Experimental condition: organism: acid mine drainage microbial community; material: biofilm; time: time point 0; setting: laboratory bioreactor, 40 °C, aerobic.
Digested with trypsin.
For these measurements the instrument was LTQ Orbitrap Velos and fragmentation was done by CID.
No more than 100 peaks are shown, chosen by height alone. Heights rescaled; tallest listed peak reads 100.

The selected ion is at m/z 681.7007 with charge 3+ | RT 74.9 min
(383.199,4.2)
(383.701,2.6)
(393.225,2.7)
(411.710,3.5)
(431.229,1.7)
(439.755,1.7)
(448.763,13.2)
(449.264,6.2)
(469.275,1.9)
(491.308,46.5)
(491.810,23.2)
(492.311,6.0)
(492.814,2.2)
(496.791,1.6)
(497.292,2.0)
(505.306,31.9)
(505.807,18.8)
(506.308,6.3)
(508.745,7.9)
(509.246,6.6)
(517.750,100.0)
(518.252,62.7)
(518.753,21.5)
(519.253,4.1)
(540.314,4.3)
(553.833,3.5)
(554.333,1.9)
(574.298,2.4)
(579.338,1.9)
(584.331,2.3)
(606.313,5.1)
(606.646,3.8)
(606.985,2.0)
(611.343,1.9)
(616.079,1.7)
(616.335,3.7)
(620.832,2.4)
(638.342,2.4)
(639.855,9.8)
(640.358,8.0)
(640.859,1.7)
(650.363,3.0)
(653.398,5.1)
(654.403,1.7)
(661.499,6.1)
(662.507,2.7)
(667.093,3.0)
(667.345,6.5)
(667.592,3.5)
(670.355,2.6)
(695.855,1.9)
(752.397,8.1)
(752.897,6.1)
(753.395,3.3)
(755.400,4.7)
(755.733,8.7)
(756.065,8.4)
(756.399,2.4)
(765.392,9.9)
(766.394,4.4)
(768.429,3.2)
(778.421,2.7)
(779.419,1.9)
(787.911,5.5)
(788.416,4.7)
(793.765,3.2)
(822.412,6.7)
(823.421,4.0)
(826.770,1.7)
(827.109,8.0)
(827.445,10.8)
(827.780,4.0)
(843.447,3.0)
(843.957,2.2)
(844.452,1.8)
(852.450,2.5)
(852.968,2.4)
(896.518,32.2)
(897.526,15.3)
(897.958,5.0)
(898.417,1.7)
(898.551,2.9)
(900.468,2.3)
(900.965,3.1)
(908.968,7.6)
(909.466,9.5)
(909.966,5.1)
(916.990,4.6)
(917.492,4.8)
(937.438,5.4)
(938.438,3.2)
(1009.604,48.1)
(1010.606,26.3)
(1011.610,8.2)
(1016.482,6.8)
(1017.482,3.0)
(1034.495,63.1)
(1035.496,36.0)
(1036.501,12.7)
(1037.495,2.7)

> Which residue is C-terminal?
Lysine (K).

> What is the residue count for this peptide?
Residue count: 18.

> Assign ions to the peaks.
765.392 (y(6)), 383.199 (y(6)^2+), 822.412 (y(7) +G), 411.710 (y(7)^2+), 937.438 (y(8) +D), 1034.495 (y(9) +P), 517.750 (y(9)^2+), 574.298 (y(10)^2+ +I), 638.342 (y(11)^2+ +K), 695.855 (y(12)^2+ +D), 752.397 (y(13)^2+ +L), 787.911 (y(14)^2+ +A), 908.968 (y(16)^2+ +NQ), 606.313 (y(16)^3+), 469.275 (b(4)), 540.314 (b(5) +A), 653.398 (b(6) +L), 768.429 (b(7) +D), 896.518 (b(8) +K), 448.763 (b(8)^2+), 1009.604 (b(9) +I), 505.306 (b(9)^2+), 553.833 (b(10)^2+ +P), 611.343 (b(11)^2+ +D), 639.855 (b(12)^2+ +G), 843.447 (b(15)^2+ +PYF), 900.468 (b(16)^2+ +N), 1016.482 (y(9)-H2O), 508.745 (y(9)-H2O^2+), 439.755 (b(8)-H2O^2+), 496.791 (b(9)-NH3^2+), 383.701 (y(6)^2+ 13C), 449.264 (b(8)^2+ 13C), 497.292 (b(9)-NH3^2+ 13C), 505.807 (b(9)^2+ 13C), 506.308 (b(9)^2+ 13C2), 509.246 (y(9)-H2O^2+ 13C), 518.252 (y(9)^2+ 13C), 518.753 (y(9)^2+ 13C2), 519.253 (y(9)^2+ 13C3), 554.333 (b(10)^2+ 13C), 606.646 (y(16)^3+ 13C), 606.985 (y(16)^3+ 13C2), 640.358 (b(12)^2+ 13C), 640.859 (b(12)^2+ 13C2), 654.403 (b(6) 13C), 752.897 (y(13)^2+ 13C), 753.395 (y(13)^2+ 13C2), 766.394 (y(6) 13C), 788.416 (y(14)^2+ 13C), 823.421 (y(7) 13C), 897.526 (b(8) 13C), 900.965 (b(16)^2+ 13C), 909.466 (y(16)^2+ 13C), 909.966 (y(16)^2+ 13C2), 938.438 (y(8) 13C), 1010.606 (b(9) 13C), 1011.610 (b(9) 13C2), 1017.482 (y(9)-H2O 13C), 1035.496 (y(9) 13C), 1036.501 (y(9) 13C2)

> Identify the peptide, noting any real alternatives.
IINQALDKIPDGPYFNPK - secure, 99%